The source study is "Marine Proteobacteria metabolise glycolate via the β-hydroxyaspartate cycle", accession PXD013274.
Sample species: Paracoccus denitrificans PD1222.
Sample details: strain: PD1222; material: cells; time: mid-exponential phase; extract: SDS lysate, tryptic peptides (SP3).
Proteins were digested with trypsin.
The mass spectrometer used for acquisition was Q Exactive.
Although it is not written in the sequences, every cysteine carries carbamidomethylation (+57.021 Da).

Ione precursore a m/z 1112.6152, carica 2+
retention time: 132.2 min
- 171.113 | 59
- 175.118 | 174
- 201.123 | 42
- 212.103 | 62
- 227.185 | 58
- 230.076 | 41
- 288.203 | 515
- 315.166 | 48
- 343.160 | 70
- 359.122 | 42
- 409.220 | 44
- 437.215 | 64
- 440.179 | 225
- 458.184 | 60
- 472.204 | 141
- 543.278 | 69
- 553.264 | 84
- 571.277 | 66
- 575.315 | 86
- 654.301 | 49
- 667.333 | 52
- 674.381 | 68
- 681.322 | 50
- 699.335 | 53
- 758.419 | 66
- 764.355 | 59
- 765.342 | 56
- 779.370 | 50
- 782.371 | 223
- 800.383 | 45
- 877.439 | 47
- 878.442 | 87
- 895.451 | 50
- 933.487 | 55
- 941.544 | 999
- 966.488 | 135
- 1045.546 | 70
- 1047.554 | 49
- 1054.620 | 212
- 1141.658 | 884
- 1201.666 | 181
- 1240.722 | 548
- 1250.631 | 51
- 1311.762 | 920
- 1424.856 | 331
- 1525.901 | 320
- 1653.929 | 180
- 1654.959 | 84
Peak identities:
941.544 y9
1311.762 y13
1141.658 y11
1240.722 y12
288.203 y2
1424.856 y14
1525.901 y15
440.179 b5-H2O
782.371 b8-H2O
1054.620 y10
1653.929 y16
175.118 y1
966.488 b10-H2O
575.315 y5
553.264 b6-H2O
343.160 int(DGGL)
543.278 a6
674.381 y6
571.277 b6
458.184 b5
171.113 int(GL)
699.335 b7
895.451 b9-H2O
681.322 b7-H2O
800.383 b8
201.123 a2
230.076 int(DGG)
Sequence: EVDGGLQTIAVSLPAVVTADLR (0.99)
Modifications: none
Matched intensity: 82%
Bond coverage: 13 of 21
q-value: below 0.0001
Protein: Electron transfer flavoprotein subunit beta (etfB, P38975)
Residues: 162-183
Protein's organism: Paracoccus denitrificans
Order not fixed by the main ion series: E1-G5, P14-V16, T18-D20